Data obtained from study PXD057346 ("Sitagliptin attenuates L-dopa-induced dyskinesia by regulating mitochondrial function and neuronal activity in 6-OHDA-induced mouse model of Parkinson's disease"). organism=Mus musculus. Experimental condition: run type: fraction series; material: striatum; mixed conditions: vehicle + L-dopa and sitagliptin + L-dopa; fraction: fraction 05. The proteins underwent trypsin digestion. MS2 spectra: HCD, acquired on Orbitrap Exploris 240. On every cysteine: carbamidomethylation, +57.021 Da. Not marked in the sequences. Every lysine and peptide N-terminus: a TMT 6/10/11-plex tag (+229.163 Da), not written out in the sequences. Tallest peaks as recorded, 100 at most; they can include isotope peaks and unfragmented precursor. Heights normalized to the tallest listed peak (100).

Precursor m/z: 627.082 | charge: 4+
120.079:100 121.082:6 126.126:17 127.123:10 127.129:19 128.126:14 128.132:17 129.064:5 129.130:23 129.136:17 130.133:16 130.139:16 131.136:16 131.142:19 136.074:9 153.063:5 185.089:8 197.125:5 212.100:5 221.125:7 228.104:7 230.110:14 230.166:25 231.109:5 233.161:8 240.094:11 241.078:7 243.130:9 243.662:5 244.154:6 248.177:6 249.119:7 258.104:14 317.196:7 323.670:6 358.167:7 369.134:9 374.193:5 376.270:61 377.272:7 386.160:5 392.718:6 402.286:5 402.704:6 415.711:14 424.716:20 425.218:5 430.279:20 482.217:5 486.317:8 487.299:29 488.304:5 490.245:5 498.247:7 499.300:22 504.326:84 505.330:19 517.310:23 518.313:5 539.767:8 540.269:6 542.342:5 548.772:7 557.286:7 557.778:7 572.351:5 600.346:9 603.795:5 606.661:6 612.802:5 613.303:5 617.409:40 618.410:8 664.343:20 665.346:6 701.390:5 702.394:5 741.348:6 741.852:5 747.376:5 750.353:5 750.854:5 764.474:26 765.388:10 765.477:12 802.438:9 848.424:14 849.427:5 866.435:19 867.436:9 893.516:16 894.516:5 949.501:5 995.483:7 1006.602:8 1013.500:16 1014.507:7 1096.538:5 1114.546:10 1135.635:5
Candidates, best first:
1. SISM(+15.99)TTFTQQEIEFLQK (confidence 99%)
Modifications: oxidation on M4 | Molecular formula: C106[13C]8H183N23[15N]2O35S | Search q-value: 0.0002 | Protein match: Arf-GAP domain and FG repeat-containing protein 1 (Agfg1, Q8K2K6) | Position in protein: 67-83 | Taxon: Mus musculus | Stretches of unproven order: none
Annotated peaks:
Imm-F	120.08
Imm-F M+1	121.08
reporter	126.13
reporter	127.12
reporter	127.13
reporter	128.13
reporter	128.13
reporter	129.13
reporter	129.14
reporter	130.13
reporter	130.14
reporter	131.14
reporter	131.14
internal TQ-H2O	212.10
internal TF-CO	221.13
internal TQ	230.11
whole tag	230.17
internal TF-H2O	231.11
internal QE-H2O	240.09
internal EI	243.13
y2-NH3++	244.15
internal TF	249.12
internal QE	258.10
b1	317.20
internal TQQ	358.17
y1	376.27
y1 M+1	377.27
internal QQE	386.16
a2	402.29
b2	430.28
y2-H2O	486.32
y2-NH3	487.30
y2-NH3 M+1	488.30
b3-H2O	499.30
y2	504.33
y2 M+1	505.33
b3	517.31
b3 M+1	518.31
b4-CH4SO	600.35
y3	617.41
y3 M+1	618.41
b4	664.34
b4 M+1	665.35
b5-CH4SO	701.39
b5-H2O	747.38
y4	764.47
b5	765.39
y4 M+1	765.48
b6-CH4SO	802.44
b6-H2O	848.42
b6-H2O M+1	849.43
b6	866.44
b6 M+1	867.44
y5	893.52
y5 M+1	894.52
b7-CH4SO	949.50
b7-H2O	995.48
y6	1006.60
b7	1013.50
b7 M+1	1014.51
b8-H2O	1096.54
b8	1114.55
y7	1135.64